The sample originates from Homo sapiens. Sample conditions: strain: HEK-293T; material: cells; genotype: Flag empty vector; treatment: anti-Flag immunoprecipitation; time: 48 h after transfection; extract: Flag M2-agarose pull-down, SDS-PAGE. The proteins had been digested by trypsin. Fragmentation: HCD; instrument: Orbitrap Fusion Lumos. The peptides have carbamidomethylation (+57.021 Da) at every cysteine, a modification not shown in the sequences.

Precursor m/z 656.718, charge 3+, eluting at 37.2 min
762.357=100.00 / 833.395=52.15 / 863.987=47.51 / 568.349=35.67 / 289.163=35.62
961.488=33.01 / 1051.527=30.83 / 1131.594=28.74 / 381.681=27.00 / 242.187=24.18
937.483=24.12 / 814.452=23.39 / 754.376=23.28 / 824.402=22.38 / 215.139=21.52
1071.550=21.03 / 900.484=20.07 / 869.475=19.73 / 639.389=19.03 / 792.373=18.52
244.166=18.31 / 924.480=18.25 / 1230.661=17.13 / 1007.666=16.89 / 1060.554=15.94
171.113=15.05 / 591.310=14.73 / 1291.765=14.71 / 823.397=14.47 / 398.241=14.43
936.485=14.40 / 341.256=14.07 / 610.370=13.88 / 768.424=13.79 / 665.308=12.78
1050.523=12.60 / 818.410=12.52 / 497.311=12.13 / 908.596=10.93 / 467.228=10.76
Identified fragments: {"762.357": "y7", "833.395": "y8", "863.987": "y17(2+)", "289.163": "y2", "961.488": "y9", "1131.594": "y11", "381.681": "y7(2+)", "242.187": "b2", "814.452": "y16(2+)", "1230.661": "y12", "1007.666": "b10", "1060.554": "y10", "171.113": "GL internal", "398.241": "VGLQ internal", "341.256": "b3", "665.308": "y6", "908.596": "b9"}
Possible identities: {"LKVGLQVVAVKAPGFGDNR": "99%"}
Theoretical neutral mass: 1967.1316 Da
Matched intensity: 53%
Bonds covered: 10 of 18
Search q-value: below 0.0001
Species: Homo sapiens
Precursor neutral mass: 1967.132 Da